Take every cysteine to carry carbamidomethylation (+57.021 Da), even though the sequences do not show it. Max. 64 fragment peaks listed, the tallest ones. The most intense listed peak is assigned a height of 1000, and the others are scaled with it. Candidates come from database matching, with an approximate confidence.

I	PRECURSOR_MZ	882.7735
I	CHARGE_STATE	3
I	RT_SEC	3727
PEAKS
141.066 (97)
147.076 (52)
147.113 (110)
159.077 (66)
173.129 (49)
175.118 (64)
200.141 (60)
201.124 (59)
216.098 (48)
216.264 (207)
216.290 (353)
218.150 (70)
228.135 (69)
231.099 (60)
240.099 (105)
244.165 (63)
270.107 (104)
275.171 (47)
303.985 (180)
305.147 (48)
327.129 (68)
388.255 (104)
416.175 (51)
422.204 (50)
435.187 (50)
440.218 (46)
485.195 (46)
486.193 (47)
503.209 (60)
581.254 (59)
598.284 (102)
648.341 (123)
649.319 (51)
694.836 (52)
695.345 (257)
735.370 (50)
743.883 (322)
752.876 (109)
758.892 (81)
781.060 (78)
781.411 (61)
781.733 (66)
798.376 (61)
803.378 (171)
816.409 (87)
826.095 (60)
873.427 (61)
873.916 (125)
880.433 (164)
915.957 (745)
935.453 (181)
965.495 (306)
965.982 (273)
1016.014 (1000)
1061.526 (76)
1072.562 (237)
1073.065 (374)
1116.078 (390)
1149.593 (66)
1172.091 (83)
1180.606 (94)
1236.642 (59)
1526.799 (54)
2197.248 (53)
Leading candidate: GTEQSITVAQDEGIRPNTTMEGLAK (prob. 99%)
Calculated mass: 2645.2967 Da
Cleavages seen: 13 of 24
Protein match: Acetyl-CoA acyltransferase 1 (ACAA1, Q3ZC41)
Measured neutral mass: 2645.299 Da
Stretches of unproven order: G1-T2, E3-Q4, Q10-D11, E12-R15, P16-T19, M20-E21, G22-L23
What each peak is: 141.066 [b2-H2O], 147.113 [y1], 159.077 [b2], 200.141 [y2-H2O], 201.124 [y2-NH3], 216.098 [internal QS], 218.150 [y2], 231.099 [internal TE], 270.107 [b3-H2O], 388.255 [y4], 416.175 [b4], 485.195 [b5-H2O], 503.209 [b5], 598.284 [b6-H2O], 648.341 [y6], 758.892 [y14^2], 816.409 [b8], 880.433 [y16^2], 915.957 [y17^2], 965.495 [y18^2], 1016.014 [y19^2], 1061.526 [y10], 1072.562 [y20^2], 1073.065 [y20^2 13C], 1116.078 [y21^2]

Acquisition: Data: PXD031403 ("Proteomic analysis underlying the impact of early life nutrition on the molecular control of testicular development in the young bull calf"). Source organism: Bos taurus. Sample conditions: material: testes parenchyma. Digestion: trypsin. Instrument: Q Exactive; fragmentation: HCD.